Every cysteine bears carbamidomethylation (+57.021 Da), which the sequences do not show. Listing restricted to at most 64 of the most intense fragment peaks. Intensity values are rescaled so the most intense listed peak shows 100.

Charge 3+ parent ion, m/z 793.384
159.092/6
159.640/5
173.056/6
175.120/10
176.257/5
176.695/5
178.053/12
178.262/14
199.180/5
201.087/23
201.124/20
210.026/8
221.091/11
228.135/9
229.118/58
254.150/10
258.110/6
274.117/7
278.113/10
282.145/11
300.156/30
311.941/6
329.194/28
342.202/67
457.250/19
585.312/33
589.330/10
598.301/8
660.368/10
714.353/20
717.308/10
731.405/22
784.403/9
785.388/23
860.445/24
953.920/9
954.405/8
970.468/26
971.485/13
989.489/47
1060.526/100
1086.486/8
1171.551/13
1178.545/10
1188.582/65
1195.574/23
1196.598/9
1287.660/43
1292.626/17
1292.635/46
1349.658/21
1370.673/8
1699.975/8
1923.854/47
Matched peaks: y1 +R at 175.120, y3 +PG at 329.194, y5 +GA at 457.250, y7 +GA at 585.312, y8 +E at 714.353, y9 +A at 785.388, y11 +GQ at 970.468, y13 +PQ at 1195.574, y13²⁺ at 598.301, y14 +P at 1292.635, y15 +G at 1349.658, y20 at 1923.854, b2 +DL at 229.118, b3 +L at 342.202, y13-NH3 at 1178.545, y20-NH3²⁺ at 953.920, a2 at 201.124, int(AE) at 201.087, int(AEG) at 258.110
Shortlist:
1) DLLLPESCTGPPQGQAEGAGAPGR 99%
Modifications: only the fixed ones
Theoretical neutral mass: 2377.1332 Da
Backbone bonds with an ion: 13 of 23
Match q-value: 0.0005
Protein match: Retinoic acid-induced protein 1 (Rai1, Q61818)
Position in protein: 1006-1029
Taxon: Mus musculus
Order not fixed by the main ion series: D1-L2, P5-T9, P12-Q13, G14-Q15, G18-A19, G20-A21, P22-G23

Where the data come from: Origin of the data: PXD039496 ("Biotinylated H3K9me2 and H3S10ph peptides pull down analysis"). Sample: Mus musculus. Conditions of this sample: strain: EGFP-SSC cell line; material: spermatogonial stem cell lysate; treatment: H3K9me2 peptide bait; time: 48 h differentiation co-culture; extract: biotin-streptavidin peptide pull-down, on-bead digest. Proteins were cut into peptides with trypsin. The measurements were made on Orbitrap Fusion Lumos. Fragment m/z values are singly charged equivalents where a charge could be assigned, and as recorded otherwise.